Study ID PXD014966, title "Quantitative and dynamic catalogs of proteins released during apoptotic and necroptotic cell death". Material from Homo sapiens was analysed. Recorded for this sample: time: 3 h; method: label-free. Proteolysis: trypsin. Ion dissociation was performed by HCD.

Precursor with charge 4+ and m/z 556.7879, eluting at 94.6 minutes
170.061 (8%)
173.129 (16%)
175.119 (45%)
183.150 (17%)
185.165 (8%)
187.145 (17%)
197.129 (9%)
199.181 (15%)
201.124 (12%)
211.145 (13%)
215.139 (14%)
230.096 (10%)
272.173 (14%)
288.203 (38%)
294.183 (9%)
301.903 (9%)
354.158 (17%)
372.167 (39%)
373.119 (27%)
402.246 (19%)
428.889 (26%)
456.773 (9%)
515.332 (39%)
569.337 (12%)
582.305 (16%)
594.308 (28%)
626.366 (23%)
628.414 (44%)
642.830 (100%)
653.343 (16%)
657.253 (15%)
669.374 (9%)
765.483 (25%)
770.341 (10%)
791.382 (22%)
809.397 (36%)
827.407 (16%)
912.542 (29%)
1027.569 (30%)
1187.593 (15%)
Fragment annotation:
mz,ion
175.12,y1 +R
288.20,y2 +L
402.25,y3 +N
515.33,y4 +L
628.41,y5 +L
765.48,y6 +H
912.54,y7 +F
456.77,y7²⁺
1027.57,y8 +D
1187.59,y9 +C(cam)
594.31,y9²⁺
642.83,y10²⁺ +P
428.89,y10³⁺
372.17,b3 +SFH
582.31,b5 +PL
653.34,b6 +A
827.41,b8 +SS
354.16,b3-H2O
809.40,b8-H2O
173.13,int. SL-CO
183.15,int. PL-CO
201.12,int. SL
211.15,int. PL
373.12,int. PC(cam)D
Interpretation: SFHPLASSLPC(cam)DFHLLNLR
ID confidence: 0.99
Modifications: carbamidomethylation on C11 | Calculated mass: 2223.1259 Da | Precursor error: -1.5 ppm | Backbone bonds with an ion: 14 of 18 | Taxon: Homo sapiens | Order taken from the database: S1-H3, P4-L5